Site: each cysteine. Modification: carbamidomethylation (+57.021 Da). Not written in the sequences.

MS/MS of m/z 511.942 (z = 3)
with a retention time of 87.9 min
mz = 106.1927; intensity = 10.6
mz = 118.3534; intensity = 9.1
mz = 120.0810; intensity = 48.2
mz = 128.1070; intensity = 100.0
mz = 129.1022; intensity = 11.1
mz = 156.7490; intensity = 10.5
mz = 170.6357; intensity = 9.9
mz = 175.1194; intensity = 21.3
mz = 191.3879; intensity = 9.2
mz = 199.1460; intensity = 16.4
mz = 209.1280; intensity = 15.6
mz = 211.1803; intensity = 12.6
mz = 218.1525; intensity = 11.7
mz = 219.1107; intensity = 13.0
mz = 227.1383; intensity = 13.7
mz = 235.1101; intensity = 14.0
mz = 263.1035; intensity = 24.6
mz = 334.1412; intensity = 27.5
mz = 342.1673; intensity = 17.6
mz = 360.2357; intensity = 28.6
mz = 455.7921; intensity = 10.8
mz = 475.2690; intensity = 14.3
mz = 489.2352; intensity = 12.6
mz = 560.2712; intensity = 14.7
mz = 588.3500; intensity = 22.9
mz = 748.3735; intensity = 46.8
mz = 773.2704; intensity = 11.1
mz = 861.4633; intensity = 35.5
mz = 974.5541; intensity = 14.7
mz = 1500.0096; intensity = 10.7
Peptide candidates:
  [Acetyl]-LADFALLCLDGKR (0.90)
Elemental formula: C68H112N18O20S | Monoisotopic mass: 1532.8021 Da | Intensity explained: 79% | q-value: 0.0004 | From protein: Lactotransferrin (LTF, P02788) | Protein positions: 587-599 | Species: Homo sapiens
Identified fragments: a1 at 128.11, F immonium at 120.08, y6 at 748.37, y7 at 861.46, y3 at 360.24, ADF internal at 334.14, DF internal at 263.10, y5 at 588.35, y1 at 175.12, b3 at 342.17, a2 at 199.15, b2-H2O at 209.13, b5 at 560.27, y8 at 974.55, y4 at 475.27, DF-CO internal at 235.11, b2 at 227.14, b4 at 489.24

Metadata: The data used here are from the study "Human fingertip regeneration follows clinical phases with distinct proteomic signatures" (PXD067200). The biological material was derived from Homo sapiens. The sample was digested using trypsin. Instrument for these spectra: Q Exactive HF.